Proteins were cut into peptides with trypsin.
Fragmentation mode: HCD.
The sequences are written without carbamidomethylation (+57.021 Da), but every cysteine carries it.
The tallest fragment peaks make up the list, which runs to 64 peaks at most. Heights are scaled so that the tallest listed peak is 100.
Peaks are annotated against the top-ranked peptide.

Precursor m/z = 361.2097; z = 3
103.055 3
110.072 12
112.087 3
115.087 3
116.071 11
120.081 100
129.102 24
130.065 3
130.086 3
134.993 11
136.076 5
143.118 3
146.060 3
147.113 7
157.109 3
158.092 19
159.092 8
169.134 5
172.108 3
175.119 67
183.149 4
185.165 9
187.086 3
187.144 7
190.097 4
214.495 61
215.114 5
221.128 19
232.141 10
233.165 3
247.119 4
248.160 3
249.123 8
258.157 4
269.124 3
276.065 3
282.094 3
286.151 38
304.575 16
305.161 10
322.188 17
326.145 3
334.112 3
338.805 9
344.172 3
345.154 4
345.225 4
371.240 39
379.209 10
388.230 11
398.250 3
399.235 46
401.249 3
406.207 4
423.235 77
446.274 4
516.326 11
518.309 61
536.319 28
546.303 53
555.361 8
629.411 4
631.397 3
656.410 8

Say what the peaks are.
175.119 → y1
322.188 → y2
423.235 → y3
536.319 → y4
286.151 → b2
399.235 → b3
546.303 → b4
157.109 → y1-18
158.092 → y1-17
305.161 → y2-17
406.207 → y3-17
518.309 → y4-18
269.124 → b2-17
258.157 → a2
371.240 → a3
221.128 → internal TF-28
249.123 → internal TF
112.087 → immonium R-17
120.081 → immonium F

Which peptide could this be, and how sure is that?
REIFITFR, probability 0.99

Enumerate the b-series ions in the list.
b2, b3 and b4.